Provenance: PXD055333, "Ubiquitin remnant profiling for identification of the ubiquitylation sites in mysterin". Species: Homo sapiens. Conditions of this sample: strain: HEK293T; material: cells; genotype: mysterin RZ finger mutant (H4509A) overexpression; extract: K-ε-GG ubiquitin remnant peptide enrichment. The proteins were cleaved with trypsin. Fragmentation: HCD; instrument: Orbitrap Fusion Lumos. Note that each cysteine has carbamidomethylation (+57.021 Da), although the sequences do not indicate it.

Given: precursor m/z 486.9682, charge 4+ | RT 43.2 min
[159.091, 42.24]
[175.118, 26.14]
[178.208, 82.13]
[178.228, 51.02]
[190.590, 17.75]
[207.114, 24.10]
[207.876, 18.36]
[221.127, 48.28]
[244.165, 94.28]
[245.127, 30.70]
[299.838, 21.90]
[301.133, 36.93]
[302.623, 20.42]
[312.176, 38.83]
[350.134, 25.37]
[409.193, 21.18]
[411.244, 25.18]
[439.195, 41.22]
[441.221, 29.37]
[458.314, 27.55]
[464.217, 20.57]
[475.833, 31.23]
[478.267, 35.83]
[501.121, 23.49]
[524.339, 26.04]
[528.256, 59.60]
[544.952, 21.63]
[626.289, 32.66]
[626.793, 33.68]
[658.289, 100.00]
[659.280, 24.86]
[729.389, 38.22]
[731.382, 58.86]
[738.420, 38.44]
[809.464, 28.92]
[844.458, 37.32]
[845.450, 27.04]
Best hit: LSNWEPK[+114.0429]DDAM[+15.9949]SEHR (confidence 0.90)
Theoretical neutral mass: 1943.8432 Da
Precursor mass error: +0.3 ppm
Intensity explained: 30%
Backbone bonds with an ion: 5 of 14
Protein: Baculoviral IAP repeat-containing protein 2 (BIRC2, Q13490)
Protein's organism: Homo sapiens
Order not fixed by the main ion series: L1-E5, P6-M11
Assignments:
m/z 159.091: imm. W
m/z 175.118: y1
m/z 312.176: y2
m/z 439.195: y10(3+)
m/z 441.221: y3
m/z 528.256: y4
m/z 626.289: y10-64(2+)
m/z 626.793: b10-18(2+)
m/z 658.289: y10(2+)